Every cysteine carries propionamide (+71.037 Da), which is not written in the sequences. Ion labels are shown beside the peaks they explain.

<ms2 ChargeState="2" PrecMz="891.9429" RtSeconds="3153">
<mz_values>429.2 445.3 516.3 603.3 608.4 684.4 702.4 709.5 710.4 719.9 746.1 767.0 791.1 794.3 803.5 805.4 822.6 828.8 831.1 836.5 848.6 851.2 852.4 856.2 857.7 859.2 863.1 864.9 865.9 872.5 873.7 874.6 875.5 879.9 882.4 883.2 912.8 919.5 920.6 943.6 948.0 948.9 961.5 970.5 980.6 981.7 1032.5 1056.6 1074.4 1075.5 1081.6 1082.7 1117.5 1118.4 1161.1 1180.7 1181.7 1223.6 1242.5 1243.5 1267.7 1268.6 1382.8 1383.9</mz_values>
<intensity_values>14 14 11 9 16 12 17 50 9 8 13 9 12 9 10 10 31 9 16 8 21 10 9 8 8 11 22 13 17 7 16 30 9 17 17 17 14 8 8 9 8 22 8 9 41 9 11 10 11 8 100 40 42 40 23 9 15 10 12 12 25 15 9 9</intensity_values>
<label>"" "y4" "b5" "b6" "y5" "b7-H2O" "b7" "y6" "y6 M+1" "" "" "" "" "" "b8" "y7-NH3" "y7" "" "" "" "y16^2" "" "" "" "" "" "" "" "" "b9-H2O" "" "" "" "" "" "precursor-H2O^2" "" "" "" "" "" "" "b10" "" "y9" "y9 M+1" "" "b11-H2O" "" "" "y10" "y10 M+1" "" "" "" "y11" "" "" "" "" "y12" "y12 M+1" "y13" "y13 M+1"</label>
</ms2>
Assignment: SPDTDSVTSAITYANLK (confidence 99%)
Modified residues: none; Formula: C76H123N19O30; Calculated mass: 1781.8683 Da; Share of listed intensity explained: 48%; Backbone bonds with an ion: 10 of 16; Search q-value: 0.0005; Precursor neutral mass: 1781.871 Da; Order not fixed by the main ion series: P2-T4, S9-A10, A14-K17

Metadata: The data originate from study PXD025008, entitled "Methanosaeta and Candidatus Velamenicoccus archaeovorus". Recorded for this sample: run type: fraction series; organism: Methanosaeta and Candidatus Velamenicoccus archaeovorus (enrichment culture); material: cells; medium: methanogenic medium with limonene as carbon source; fraction: gel slice 01. The proteins underwent trypsin digestion. The measurements used LTQ Orbitrap Velos as the mass spectrometer and CID for fragmentation. Fragment tolerance: 0.5 m/z.